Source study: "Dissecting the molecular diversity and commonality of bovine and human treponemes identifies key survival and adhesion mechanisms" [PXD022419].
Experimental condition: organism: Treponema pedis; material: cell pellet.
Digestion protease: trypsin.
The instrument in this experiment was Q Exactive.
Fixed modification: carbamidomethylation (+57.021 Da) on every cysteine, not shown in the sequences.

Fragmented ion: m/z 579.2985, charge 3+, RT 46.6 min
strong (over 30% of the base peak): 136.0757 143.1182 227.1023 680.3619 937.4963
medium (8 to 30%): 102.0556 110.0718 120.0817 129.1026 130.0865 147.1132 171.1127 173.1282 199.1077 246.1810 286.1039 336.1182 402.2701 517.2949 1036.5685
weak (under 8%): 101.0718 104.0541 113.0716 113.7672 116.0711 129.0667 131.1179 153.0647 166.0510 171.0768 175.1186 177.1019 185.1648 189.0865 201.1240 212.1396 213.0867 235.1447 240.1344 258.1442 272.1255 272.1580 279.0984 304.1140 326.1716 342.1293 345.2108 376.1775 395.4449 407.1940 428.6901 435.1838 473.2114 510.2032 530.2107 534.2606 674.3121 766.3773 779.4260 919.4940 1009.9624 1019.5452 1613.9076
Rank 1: GITSDPEVGTVYDGVVK
Est. probability: 0.99
PTMs: none
Elemental formula: C76H122N18O28
Precursor mass error: +3.5 ppm
Bond coverage: 11 of 16
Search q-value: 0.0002
Measured neutral mass: 1734.874 Da
Identified fragments: y1 = 147.1132 | y2 = 246.1810 | y3^2 = 173.1282 | y4 = 402.2701 | y5 = 517.2949 | y6 = 680.3619 | y7 = 779.4260 | y9 = 937.4963 | y10 = 1036.5685 | b2 = 171.1127 | b3 = 272.1580 | y1-H2O = 129.1026 | y1-NH3 = 130.0865 | y9-H2O = 919.4940 | y10-NH3 = 1019.5452 | a2 = 143.1182 | int TS-H2O = 171.0768 | int TS = 189.0865 | int PE-CO = 199.1077 | int TV = 201.1240 | int DP = 213.0867 | int PE = 227.1023 | int VGT-H2O = 240.1344 | int VGT = 258.1442 | int DGV = 272.1255 | int YD = 279.0984 | int TSD-H2O = 286.1039 | int TSD = 304.1140 | int PEV = 326.1716 | int YDG = 336.1182 | int DPE = 342.1293 | int VYDG = 435.1838 | immonium E = 102.0556 | immonium Y = 136.0757